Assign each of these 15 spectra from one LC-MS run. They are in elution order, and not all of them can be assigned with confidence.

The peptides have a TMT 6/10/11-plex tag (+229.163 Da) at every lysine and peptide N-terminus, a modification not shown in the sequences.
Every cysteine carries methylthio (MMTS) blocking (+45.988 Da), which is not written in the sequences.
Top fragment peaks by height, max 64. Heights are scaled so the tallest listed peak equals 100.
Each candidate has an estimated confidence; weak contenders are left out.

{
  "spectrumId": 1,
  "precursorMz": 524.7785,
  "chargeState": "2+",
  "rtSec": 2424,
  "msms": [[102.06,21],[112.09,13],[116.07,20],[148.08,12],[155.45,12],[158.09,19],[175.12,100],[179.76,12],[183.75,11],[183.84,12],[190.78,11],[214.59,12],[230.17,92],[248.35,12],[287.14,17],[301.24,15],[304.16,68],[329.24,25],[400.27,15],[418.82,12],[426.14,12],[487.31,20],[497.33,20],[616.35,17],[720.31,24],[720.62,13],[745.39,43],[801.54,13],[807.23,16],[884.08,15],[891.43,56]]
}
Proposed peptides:
#1 VASEEER [probable]
Matched intensity: 65%
Backbone bonds with an ion: 6 of 6
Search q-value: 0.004
Peaks accounted for:
* 175.12 = y1
* 230.17 = intact tag
* 304.16 = y2
* 745.39 = b5
* 329.24 = b1
* 720.31 = y6
* 102.06 = E immonium
* 487.31 = b3
* 158.09 = y1-NH3
* 287.14 = y2-NH3
* 616.35 = b4
* 301.24 = a1
* 400.27 = b2
* 112.09 = R-NH3 immonium

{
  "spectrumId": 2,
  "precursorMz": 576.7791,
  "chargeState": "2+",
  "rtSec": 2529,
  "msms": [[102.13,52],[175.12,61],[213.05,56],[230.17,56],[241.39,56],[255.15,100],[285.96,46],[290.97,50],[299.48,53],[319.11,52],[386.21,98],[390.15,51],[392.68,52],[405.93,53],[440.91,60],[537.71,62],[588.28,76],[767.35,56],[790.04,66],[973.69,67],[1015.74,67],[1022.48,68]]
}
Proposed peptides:
#1 GYDSDNPR [uncertain]
Peaks accounted for:
* 255.15 = y2-NH3
* 386.21 = y3
* 588.28 = y5
* 175.12 = y1
* 767.35 = b5
* 230.17 = intact tag

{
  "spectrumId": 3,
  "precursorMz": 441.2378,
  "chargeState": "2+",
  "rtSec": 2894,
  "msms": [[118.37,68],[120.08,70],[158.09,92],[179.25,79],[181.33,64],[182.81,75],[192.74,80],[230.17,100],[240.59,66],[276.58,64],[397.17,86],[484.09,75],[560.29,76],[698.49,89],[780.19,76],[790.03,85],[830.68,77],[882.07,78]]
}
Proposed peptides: no peptide assigned

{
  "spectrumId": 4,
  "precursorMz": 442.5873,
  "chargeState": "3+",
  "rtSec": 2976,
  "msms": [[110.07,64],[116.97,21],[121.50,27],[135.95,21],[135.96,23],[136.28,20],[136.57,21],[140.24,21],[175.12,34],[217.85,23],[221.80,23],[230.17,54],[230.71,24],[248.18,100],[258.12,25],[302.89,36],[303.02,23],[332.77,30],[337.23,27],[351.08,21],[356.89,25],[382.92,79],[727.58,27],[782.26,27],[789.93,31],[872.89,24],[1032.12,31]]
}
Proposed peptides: no reliable match

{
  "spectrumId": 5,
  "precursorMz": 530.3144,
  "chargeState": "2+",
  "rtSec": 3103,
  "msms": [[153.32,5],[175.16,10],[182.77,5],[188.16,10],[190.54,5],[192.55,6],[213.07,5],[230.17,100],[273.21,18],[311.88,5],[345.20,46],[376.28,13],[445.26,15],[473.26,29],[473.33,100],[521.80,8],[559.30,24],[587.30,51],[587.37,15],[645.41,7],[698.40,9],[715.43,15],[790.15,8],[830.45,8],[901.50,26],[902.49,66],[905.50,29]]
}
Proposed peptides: none found

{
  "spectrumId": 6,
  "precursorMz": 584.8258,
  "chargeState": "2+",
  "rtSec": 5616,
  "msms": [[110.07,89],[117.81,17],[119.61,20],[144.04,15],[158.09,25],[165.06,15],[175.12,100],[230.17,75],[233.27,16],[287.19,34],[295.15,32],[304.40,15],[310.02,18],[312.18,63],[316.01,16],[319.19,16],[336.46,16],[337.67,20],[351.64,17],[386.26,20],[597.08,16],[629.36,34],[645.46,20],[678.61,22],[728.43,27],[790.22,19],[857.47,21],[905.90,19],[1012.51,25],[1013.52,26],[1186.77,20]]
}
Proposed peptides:
#1 GVWGVEHR [secure]
Matched intensity: 59%
Backbone bonds with an ion: 6 of 7
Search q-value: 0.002
Peaks accounted for:
* 175.12 = y1
* 110.07 = H immonium
* 230.17 = intact tag
* 312.18 = y2
* 629.36 = b4
* 287.19 = b1
* 295.15 = y2-NH3
* 728.43 = b5
* 158.09 = y1-NH3
* 857.47 = b6
* 386.26 = b2

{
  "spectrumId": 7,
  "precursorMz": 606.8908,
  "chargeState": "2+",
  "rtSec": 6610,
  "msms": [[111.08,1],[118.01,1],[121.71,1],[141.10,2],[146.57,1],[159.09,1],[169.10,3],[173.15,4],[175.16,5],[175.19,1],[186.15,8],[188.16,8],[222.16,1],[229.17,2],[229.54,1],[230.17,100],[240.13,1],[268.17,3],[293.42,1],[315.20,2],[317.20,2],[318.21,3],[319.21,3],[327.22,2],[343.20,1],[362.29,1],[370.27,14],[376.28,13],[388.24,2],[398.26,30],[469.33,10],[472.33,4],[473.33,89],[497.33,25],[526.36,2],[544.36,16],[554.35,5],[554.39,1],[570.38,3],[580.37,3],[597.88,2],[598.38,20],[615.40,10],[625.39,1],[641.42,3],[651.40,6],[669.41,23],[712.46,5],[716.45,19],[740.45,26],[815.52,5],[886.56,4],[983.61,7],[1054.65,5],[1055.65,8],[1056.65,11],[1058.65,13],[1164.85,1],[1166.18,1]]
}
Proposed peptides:
#1 PAVTAAPK [probable]
Matched intensity: 80%
Backbone bonds with an ion: 7 of 7
Peaks accounted for:
* 230.17 = intact tag
* 473.33 = y2
* 398.26 = b2
* 740.45 = b6
* 497.33 = b3
* 669.41 = b5
* 598.38 = b4
* 716.45 = y5
* 544.36 = y3
* 370.27 = a2
* 376.28 = y1
* 615.40 = y4
* 469.33 = a3
* 651.40 = b5-H2O
* 712.46 = a6
* 815.52 = y6
* 886.56 = y7
* 169.10 = int AP
* 641.42 = a5
* 570.38 = a4
* 580.37 = b4-H2O
* 327.22 = b1
* 141.10 = int AP-CO
* 597.88 = precursor-H2O(2+)
* 526.36 = y3-H2O
* 343.20 = int AVTA
* 240.13 = int AAP

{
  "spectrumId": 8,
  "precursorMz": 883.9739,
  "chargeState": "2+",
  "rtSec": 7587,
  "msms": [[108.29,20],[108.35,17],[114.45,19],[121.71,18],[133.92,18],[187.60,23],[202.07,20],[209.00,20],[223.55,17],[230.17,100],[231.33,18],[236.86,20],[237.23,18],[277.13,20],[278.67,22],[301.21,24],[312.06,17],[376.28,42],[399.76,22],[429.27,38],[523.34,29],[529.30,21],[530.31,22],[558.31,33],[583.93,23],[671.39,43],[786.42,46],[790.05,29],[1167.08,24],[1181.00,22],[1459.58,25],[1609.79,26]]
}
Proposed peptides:
#1 AQEIDQSNEFK [probable]
Matched intensity: 44%
Backbone bonds with an ion: 7 of 10
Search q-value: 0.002
Peaks accounted for:
* 230.17 = intact tag
* 786.42 = b5
* 671.39 = b4
* 376.28 = y1
* 429.27 = b2
* 558.31 = b3
* 523.34 = y2
* 301.21 = b1
* 530.31 = a3

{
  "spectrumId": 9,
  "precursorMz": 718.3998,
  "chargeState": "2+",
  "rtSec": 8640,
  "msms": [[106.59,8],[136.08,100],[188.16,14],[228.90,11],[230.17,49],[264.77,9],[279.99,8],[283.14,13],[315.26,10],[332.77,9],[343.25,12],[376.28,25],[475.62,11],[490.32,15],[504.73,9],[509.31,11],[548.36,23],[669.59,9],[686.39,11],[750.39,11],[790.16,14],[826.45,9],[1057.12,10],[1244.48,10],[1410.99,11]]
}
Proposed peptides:
#1 LVEDMENK [favoured]
Peaks accounted for:
* 230.17 = intact tag
* 376.28 = y1
* 490.32 = y2
* 343.25 = b1
* 686.39 = b4
* 750.39 = y4
* 315.26 = a1

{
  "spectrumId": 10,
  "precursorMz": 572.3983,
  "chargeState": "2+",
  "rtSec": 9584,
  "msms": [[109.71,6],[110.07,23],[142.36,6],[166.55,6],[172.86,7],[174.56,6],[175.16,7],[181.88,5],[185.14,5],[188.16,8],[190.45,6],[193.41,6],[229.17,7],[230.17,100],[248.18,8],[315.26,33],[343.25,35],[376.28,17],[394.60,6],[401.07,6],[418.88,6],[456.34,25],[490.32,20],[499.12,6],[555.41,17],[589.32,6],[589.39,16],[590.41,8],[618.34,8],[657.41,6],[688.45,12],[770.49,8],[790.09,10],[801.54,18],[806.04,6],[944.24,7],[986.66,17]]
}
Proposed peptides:
#1 LLVAAAK [outside chance]
Peaks accounted for:
* 230.17 = intact tag
* 343.25 = b1
* 315.26 = a1
* 456.34 = b2
* 801.54 = y6
* 376.28 = y1
* 555.41 = b3
* 589.39 = y4
* 688.45 = y5

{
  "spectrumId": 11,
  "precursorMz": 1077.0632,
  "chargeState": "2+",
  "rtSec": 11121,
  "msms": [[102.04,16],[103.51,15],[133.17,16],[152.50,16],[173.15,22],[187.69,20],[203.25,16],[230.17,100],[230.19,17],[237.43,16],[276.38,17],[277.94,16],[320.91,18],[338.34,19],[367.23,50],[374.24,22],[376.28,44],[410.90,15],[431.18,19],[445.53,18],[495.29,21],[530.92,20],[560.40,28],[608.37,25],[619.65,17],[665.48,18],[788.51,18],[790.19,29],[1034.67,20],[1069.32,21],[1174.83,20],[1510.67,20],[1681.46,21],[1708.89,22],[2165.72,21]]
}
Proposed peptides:
#1 HQIQSYTCEIDALK [probable]
Matched intensity: 35%
Backbone bonds with an ion: 6 of 13
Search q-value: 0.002
Peaks accounted for:
* 230.17 = intact tag
* 367.23 = b1
* 376.28 = y1
* 560.40 = y3
* 608.37 = b3
* 495.29 = b2
* 788.51 = y5

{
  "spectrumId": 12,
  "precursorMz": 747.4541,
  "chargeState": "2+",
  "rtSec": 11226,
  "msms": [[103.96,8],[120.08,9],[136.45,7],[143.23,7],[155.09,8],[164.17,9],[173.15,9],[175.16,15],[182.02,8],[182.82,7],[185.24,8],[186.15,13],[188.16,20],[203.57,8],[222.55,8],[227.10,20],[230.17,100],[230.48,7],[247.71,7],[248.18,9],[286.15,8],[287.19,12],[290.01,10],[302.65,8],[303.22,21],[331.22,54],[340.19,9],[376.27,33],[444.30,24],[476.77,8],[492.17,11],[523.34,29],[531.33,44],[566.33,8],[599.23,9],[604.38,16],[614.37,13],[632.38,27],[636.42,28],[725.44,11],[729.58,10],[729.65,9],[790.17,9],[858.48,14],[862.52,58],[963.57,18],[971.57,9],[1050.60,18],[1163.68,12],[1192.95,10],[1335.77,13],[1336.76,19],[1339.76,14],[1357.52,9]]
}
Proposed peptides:
#1 TLSRM[+15.9949]QRK [outside chance]
Peaks accounted for:
* 230.17 = intact tag
* 331.22 = b1
* 531.33 = b3
* 376.27 = y1
* 444.30 = b2
* 303.22 = a1
* 963.57 = y5
* 1050.60 = y6
* 1163.68 = y7

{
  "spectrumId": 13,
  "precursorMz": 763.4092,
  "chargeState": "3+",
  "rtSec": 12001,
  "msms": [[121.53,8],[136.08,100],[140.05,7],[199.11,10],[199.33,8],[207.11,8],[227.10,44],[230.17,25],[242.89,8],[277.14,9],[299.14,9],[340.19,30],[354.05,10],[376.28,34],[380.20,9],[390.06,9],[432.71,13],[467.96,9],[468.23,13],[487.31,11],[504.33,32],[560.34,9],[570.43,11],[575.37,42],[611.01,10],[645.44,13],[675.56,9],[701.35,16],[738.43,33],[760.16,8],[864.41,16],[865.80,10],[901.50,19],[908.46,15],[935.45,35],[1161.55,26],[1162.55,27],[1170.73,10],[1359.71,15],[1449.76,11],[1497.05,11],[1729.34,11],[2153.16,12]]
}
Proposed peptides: unidentified

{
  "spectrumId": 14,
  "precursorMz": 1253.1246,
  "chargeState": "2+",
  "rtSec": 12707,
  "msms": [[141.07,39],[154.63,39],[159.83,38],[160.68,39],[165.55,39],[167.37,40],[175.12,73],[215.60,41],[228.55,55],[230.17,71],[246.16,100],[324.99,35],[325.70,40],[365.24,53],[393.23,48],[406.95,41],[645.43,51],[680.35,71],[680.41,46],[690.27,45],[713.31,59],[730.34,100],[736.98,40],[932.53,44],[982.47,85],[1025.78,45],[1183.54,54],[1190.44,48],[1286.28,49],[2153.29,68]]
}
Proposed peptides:
#1 YGTETSNFTVSVFIPEEEAR [probable]
Matched intensity: 41%
Backbone bonds with an ion: 6 of 19
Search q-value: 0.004
Peaks accounted for:
* 246.16 = y2
* 730.34 = y6
* 982.47 = b7
* 175.12 = y1
* 230.17 = intact tag
* 680.35 = b4
* 713.31 = y6-NH3
* 365.24 = a1
* 393.23 = b1

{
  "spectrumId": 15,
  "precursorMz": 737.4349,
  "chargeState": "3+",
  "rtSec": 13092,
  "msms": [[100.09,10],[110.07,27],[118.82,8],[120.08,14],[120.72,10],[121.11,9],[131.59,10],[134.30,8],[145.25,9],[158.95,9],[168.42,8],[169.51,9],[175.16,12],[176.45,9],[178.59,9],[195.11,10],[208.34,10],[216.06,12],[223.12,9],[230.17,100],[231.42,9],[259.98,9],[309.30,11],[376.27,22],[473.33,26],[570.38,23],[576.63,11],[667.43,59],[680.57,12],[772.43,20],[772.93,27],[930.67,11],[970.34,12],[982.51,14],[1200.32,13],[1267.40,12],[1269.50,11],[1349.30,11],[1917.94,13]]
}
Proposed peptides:
#1 FFSELEFGKPPPK [probable]
Matched intensity: 49%
Backbone bonds with an ion: 5 of 12
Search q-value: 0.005
Peaks accounted for:
* 230.17 = intact tag
* 667.43 = y4
* 772.93 = b9(2+) M+1
* 473.33 = y2
* 570.38 = y3
* 376.27 = y1
* 772.43 = b9(2+)
* 982.51 = b6
* 120.08 = F immonium

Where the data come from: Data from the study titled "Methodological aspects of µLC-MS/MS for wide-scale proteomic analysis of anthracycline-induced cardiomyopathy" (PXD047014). organism=Oryctolagus cuniculus. The study tests whether microflow LC-MS/MS can replace nanoflow LC-MS/MS for deep TMT-based proteomics, applied to rabbit left ventricular myocardium from severe daunorubicin-induced cardiomyopathy. Three daunorubicin-treated and three saline control rabbits were TMT-labelled, pooled, and analysed after 1D or 2D (high-pH fractionation) separation. LV myocardium lysed in SDC/urea, TCEP/MMTS, acetone precipitation, Lys-C/trypsin digestion, TMT 10-plex labelling and pooling, high-pH reversed-phase fractionation, microflow (HALO C18, 1 mm) or nanoflow LC on Q Exactive Plus, positive mode MS2. Experimental condition: strain: New Zealand White; material: left ventricular myocardium; tmt channels: daunorubicin-treated and saline control, 3 animals each. Proteolytic enzyme: trypsin. Frag. method: HCD.